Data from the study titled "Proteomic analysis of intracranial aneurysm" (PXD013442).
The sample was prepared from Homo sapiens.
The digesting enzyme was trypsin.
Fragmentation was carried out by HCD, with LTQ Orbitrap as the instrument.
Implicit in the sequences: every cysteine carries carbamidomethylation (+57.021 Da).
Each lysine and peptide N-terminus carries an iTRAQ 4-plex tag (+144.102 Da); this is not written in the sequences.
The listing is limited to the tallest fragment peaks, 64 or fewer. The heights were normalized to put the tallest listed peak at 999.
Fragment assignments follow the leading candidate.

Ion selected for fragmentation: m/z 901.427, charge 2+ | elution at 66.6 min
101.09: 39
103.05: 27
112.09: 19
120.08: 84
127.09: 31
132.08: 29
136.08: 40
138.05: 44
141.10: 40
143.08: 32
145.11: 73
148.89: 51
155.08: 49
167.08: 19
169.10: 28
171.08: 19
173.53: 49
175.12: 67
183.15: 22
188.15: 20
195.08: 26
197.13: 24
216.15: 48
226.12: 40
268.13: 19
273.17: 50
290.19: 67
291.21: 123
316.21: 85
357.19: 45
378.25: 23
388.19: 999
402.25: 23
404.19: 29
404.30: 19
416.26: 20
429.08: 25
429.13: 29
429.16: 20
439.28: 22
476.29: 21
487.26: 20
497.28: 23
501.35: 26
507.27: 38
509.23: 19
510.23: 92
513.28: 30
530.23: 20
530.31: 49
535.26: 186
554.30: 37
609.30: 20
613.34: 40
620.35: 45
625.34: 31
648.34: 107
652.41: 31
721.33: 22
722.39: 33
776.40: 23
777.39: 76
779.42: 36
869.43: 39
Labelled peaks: 175.12 [y1], 416.26 [y3], 530.31 [y4], 216.15 [b1], 273.17 [b2], 388.19 [b3], 535.26 [b4], 648.34 [b5], 777.39 [b6], 513.28 [y4-NH3], 613.34 [y5-CH4SO], 776.40 [y6-CH4SO], 188.15 [a1], 507.27 [a4], 620.35 [a5], 869.43 [p-CH4SO²⁺], 112.09 [imm(R-NH3)], 120.08 [imm(F)], 136.08 [imm(Y)], 145.11 [cleaved tag]
Candidate peptides:
1. AGDFLEANYM[+15.9949]NLQR, very likely, 90%
Mods: oxidation on M10
Theoretical neutral mass: 1800.8587 Da
Bond coverage: 9 of 13
Protein match: Complement C3 (C3, P01024)